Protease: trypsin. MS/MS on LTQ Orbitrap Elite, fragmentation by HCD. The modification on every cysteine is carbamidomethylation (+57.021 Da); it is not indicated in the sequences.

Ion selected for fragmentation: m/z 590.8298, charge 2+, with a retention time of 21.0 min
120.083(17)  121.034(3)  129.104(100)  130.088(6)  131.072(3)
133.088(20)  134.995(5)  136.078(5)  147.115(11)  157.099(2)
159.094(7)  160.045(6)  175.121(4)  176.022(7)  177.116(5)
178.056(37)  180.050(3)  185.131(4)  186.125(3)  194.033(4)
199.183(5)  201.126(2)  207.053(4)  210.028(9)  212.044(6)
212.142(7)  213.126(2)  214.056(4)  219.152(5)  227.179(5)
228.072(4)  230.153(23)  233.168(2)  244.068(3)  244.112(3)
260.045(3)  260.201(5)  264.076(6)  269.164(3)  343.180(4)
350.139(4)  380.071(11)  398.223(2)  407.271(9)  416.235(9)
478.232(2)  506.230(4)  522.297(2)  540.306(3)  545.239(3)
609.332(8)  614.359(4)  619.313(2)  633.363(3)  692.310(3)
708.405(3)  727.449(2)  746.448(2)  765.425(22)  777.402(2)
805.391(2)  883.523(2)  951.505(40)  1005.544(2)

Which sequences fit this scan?
- TKWGVSDFIK (confidence 0.90)

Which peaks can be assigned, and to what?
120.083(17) [immonium F]  121.034(3) [n/a]  129.104(100) [y1-H2O]  130.088(6) [y1-NH3]  131.072(3) [n/a]
133.088(20) [n/a]  134.995(5) [n/a]  136.078(5) [n/a]  147.115(11) [y1]  157.099(2) [n/a]
159.094(7) [immonium W]  160.045(6) [n/a]  175.121(4) [n/a]  176.022(7) [n/a]  177.116(5) [n/a]
178.056(37) [n/a]  180.050(3) [n/a]  185.131(4) [n/a]  186.125(3) [n/a]  194.033(4) [n/a]
199.183(5) [n/a]  201.126(2) [n/a]  207.053(4) [n/a]  210.028(9) [n/a]  212.044(6) [n/a]
212.142(7) [b2-H2O]  213.126(2) [b2-NH3]  214.056(4) [n/a]  219.152(5) [n/a]  227.179(5) [n/a]
228.072(4) [n/a]  230.153(23) [b2]  233.168(2) [n/a]  244.068(3) [n/a]  244.112(3) [n/a]
260.045(3) [n/a]  260.201(5) [y2]  264.076(6) [n/a]  269.164(3) [n/a]  343.180(4) [int. WGV]
350.139(4) [int. SDF]  380.071(11) [n/a]  398.223(2) [b3-H2O]  407.271(9) [y3]  416.235(9) [b3]
478.232(2) [n/a]  506.230(4) [n/a]  522.297(2) [y4]  540.306(3) [y9^2+]  545.239(3) [n/a]
609.332(8) [y5]  614.359(4) [n/a]  619.313(2) [n/a]  633.363(3) [n/a]  692.310(3) [n/a]
708.405(3) [y6]  727.449(2) [n/a]  746.448(2) [n/a]  765.425(22) [y7]  777.402(2) [n/a]
805.391(2) [n/a]  883.523(2) [n/a]  951.505(40) [y8]  1005.544(2) [n/a]

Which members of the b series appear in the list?
b2 and b3.

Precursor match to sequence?
The mass error is +13.7 ppm, as the calculated m/z is 590.8217.

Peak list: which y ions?
y1, y2, y3, y4, y5, y6, y7, y8 and y9.